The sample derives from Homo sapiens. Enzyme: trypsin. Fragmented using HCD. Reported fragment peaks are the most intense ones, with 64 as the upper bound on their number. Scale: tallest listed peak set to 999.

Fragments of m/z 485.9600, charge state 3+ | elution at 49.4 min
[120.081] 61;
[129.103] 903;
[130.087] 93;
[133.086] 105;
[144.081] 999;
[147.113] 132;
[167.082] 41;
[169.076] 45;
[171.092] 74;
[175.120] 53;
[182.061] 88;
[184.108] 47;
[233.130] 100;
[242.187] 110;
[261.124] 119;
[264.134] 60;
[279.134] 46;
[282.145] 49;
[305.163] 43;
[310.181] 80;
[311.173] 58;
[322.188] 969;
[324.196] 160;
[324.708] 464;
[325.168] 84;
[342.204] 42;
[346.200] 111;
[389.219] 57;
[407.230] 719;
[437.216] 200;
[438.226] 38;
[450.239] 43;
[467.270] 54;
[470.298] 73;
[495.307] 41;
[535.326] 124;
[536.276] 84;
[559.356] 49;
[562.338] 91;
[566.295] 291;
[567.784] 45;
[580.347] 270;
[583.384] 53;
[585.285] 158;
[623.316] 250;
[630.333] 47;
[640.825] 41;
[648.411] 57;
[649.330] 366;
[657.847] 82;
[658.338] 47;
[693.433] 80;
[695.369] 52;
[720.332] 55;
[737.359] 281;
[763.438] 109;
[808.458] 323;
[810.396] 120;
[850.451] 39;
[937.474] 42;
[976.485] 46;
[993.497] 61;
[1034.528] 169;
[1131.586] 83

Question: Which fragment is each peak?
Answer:
mz,ion
129.103,y1-H2O
130.087,y1-NH3
147.113,y1
310.181,y2
311.173,a3
324.708,y5²⁺
342.204,internal LLD
389.219,y3-H2O
407.230,y3
450.239,b4-NH3
470.298,internal KLLD
495.307,y8²⁺
535.326,y4
559.356,y9²⁺
562.338,b5-H2O
580.347,b5
648.411,y5
693.433,b6
763.438,y6
808.458,b7

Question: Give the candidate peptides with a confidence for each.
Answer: (-17.03)-QNIKLLDLKPYK, very strong, 99%

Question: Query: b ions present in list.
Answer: b5, b6 and b7.

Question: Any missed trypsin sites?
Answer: 1, on the C-terminal side of K4.